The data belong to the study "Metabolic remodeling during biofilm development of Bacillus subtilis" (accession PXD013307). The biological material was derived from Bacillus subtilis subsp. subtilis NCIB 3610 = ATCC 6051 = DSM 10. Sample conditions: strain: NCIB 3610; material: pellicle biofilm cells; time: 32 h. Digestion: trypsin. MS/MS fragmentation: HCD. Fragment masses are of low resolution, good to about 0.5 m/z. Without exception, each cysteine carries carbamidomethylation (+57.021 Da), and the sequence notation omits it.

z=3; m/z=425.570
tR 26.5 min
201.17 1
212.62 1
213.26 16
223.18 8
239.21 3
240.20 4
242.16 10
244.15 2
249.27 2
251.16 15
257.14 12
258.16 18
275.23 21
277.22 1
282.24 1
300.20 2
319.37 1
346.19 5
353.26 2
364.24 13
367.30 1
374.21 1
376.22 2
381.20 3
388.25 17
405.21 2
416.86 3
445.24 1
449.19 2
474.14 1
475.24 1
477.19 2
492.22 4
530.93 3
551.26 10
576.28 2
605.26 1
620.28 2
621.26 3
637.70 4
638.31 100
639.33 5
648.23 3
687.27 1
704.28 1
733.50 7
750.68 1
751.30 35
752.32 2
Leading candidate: DVGGELQTSIKK
Confidence in the match: 90%
Modified residues: none
Elemental formula: C54H95N15O20
Intensity explained: 20%
Cleavages seen: 3 of 11
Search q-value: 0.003
Organism: Bacillus subtilis
Precursor neutral mass: 1273.688 Da
What each peak is: 275.23 [y2], 388.25 [y3], 530.93 [y10^2], 257.14 [y2-18], 258.16 [y2-17]